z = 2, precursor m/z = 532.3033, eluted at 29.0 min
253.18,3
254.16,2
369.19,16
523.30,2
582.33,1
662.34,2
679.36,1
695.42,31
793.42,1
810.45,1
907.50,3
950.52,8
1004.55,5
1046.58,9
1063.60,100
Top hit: RPDPGRPVGL
Conf.: high, 90%
PTMs: none
Calculated monoisotopic mass: 1062.5934 Da
Mass error: -1.3 ppm
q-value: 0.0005
Protein: Acireductone dioxygenase (ADI1, Q9BV57)
Position in protein: 19-28
Species: Homo sapiens
Observed mass: 1062.592 Da
Identified fragments:
695.42,y7
810.45,y8
907.50,y9
254.16,b2
369.19,b3
679.36,b6
793.42,y8-NH3
662.34,b6-NH3
523.30,precursor-H2O 2+
1063.60,precursor

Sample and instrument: This one is from Homo sapiens. Experimental condition: strain: C1R.B*07:02; material: B-lymphoblastoid cells; genotype: transfected with HLA-B*07:02; treatment: uninfected; extract: HLA class I peptides immunopurified with W6/32 antibody; fraction: pool 2. Undigested sample; no protease applied. The mass spectrometer was Q Exactive.